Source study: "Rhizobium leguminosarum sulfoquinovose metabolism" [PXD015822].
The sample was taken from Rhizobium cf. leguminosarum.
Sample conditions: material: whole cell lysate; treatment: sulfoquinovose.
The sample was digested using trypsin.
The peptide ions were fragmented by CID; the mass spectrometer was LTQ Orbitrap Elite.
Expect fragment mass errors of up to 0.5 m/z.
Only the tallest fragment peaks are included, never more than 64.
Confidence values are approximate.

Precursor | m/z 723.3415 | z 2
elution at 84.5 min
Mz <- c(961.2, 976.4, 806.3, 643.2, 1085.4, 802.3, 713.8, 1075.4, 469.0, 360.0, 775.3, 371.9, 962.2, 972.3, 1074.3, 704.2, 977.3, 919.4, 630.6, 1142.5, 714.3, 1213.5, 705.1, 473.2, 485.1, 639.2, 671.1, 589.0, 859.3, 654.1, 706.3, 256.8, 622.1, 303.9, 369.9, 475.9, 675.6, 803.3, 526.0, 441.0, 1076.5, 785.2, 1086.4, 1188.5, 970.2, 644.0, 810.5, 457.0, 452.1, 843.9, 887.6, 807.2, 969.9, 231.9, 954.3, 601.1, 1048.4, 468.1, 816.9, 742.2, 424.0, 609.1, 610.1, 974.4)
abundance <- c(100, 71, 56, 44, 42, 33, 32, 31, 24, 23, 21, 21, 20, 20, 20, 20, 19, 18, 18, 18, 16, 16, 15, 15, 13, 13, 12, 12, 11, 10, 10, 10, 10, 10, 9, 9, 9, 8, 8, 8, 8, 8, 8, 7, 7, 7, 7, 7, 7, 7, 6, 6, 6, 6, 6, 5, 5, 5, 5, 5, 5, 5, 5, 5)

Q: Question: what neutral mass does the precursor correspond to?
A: 1444.668 Da; that is (m/z − 1.00728) times 2.

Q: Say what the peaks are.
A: y2 +ER (303.9), y4 +GD (475.9), y5 +L (589.0), y6 +D (704.2), y7 +A (775.3), y8 +W (961.2), y9 +I (1074.3), y10++ +W (630.6), b3 +ANW (371.9), b4 +I (485.1), b5 +W (671.1), b6 +A (742.2), b8 +DL (970.2), b10 +GD (1142.5), b4-NH3 (468.1), b5-NH3 (654.1), a4 (457.0), a5 (643.2), prec-H2O++ (714.3), y8 M+1 (962.2)

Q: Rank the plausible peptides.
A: ANWIWADLGDER 99%

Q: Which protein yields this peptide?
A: SDR family oxidoreductase (HLI17_10090, A0A7Y2W5E9, Rhizobium laguerreae), residues 59 to 70.

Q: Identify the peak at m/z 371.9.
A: The peak at m/z 371.9 is assigned to b3, which represents the first 3 residues (ANW), charge 1+.